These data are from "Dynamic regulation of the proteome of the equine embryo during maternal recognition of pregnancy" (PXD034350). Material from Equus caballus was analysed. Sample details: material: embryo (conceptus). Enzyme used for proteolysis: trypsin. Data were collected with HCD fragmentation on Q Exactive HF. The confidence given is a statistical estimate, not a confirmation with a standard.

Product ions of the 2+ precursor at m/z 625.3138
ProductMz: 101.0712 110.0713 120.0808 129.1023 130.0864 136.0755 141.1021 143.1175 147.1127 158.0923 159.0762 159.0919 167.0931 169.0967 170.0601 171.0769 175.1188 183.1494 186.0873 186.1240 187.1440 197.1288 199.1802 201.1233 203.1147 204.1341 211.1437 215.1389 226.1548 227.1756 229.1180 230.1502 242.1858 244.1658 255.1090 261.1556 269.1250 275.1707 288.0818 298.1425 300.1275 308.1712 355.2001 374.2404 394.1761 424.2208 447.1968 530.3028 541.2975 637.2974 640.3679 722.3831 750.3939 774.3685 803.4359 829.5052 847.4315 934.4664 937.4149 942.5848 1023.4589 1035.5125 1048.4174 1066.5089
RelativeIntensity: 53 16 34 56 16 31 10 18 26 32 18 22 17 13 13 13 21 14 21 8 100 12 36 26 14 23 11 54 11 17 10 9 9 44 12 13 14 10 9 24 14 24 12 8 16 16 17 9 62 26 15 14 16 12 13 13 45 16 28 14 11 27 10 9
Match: (cam)-AGNFYVPAEPK, 0.70
Observed mass: 1248.613 Da
Labelled peaks: {"541.30": "y5+", "129.10": "y1-H2O+", "101.07": "a1+", "244.17": "y2+", "120.08": "imm(F)", "158.09": "a2+", "136.08": "imm(Y)", "147.11": "y1+", "186.09": "b2+", "447.20": "b4+", "130.09": "y1-NH3+", "640.37": "y6+", "300.13": "b3+", "803.44": "y7+", "355.20": "y3-H2O+", "226.15": "y2-H2O+"}